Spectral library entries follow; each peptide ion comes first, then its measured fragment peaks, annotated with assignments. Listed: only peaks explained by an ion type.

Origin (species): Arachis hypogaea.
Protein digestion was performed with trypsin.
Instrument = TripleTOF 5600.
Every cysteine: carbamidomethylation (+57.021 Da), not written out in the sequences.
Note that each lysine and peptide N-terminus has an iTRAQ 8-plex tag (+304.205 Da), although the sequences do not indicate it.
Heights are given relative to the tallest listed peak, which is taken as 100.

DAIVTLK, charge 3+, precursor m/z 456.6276
173.130	3	int(VT-CO)
183.115	3	int(VT-H2O)
201.123	3	int(VT)
305.209	3	cleaved tag
420.237	100	b1
451.314	51	y1
463.285	11	a2
491.276	87	b2
564.394	10	y2
576.361	17	a3
604.361	54	b3
665.438	11	y3
703.428	7	b4
786.469	7	b5-H2O
Posterior probability: 99%

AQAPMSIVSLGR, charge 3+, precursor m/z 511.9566
175.119	39	y1
215.113	19	y2-NH3
316.136	22	int(PMS)
376.252	74	b1
432.255	52	y4
476.310	16	a2
504.299	100	b2
531.323	59	y5
547.351	29	a3
575.336	67	b3
644.401	17	y6
731.452	28	y7
959.511	17	y9
Posterior probability: 99%

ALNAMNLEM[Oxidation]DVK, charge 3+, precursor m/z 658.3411
305.209	42	cleaved tag
376.250	48	b1
451.315	100	y1
489.329	36	b2
550.380	20	y2
603.376	32	b3
646.415	21	a4
665.428	18	y3
674.418	38	b4
748.447	19	y4-CH4SO
805.434	29	b5
919.492	34	b6
Posterior probability: 98%

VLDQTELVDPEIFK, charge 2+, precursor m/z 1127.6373
305.211	29	cleaved tag
376.286	14	a1
404.278	80	b1
451.315	14	y1
517.352	24	b2
598.386	39	y2
632.394	20	b3
760.431	16	b4
861.496	17	b5
937.562	89	y5
990.550	20	b6
1052.580	19	y6
1103.634	46	b7
1151.649	18	y7
1202.674	50	b8
1264.731	17	y8
1317.713	100	b9
Posterior probability: 99%

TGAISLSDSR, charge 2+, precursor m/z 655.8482
175.116	7	y1
262.150	34	y2
406.253	4	b1
534.318	4	b3
647.406	4	b4
848.476	4	y8
905.474	6	y9
1049.570	7	b8
1310.719	100	parent
Posterior probability: 99%